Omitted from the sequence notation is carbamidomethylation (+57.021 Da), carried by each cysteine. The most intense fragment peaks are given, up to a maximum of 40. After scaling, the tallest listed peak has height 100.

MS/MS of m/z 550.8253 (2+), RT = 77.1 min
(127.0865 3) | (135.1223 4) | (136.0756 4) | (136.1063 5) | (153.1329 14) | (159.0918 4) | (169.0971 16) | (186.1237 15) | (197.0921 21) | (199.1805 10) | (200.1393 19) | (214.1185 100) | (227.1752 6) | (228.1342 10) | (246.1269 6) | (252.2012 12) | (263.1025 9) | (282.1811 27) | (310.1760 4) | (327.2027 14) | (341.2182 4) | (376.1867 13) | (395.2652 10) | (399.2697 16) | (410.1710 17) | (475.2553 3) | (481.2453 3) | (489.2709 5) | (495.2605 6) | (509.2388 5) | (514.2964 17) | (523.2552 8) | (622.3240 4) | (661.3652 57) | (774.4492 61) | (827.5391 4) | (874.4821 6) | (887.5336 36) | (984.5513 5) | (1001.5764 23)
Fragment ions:
mz,ion
153.1329,y1
252.2012,y2
399.2697,y3
514.2964,y4
661.3652,y5
774.4492,y6
887.5336,y7
1001.5764,y8
214.1185,b2
327.2027,b3
135.1223,y1-H2O
136.1063,y1-NH3
984.5513,y8-NH3
197.0921,b2-NH3
310.1760,b3-NH3
186.1237,a2
199.1805,IL-CO internal
200.1393,NI-CO internal
227.1752,IL internal
228.1342,NI internal
263.1025,FD internal
341.2182,NIL internal
376.1867,LFD internal
410.1710,FDF internal
489.2709,ILFD internal
509.2388,FDFV internal
523.2552,LFDF internal
Interpretation: VNILFDFVK[Label:13C(6)], 99%
Calculated monoisotopic mass: 1099.6373 Da | Precursor mass error: -1.1 ppm | Bond coverage: 8 of 8 | Source protein: Eukaryotic translation initiation factor 5 (EIF5, P55010) | Protein positions: 240-248 | Species: Homo sapiens | Measured neutral mass: 1099.636 Da | Residues whose order the peaks leave open: none

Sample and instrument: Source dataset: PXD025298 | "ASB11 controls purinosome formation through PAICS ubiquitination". Organism of origin: Homo sapiens. Sample conditions: material: kidney cells; treatment: proteasome inhibitor MG132; dose: 1 mM; time: 16 hours; medium: SILAC DMEM with 10% dialyzed fetal bovine serum; extract: K-ε-GG ubiquitin remnant peptide enrichment; method: SILAC (heavy Arg10/Lys6 vs light), Orbitrap Elite; silac mix: ASB11 overexpression (heavy) vs empty vector (light). Cleavage enzyme: trypsin. Which fragmentation method? HCD.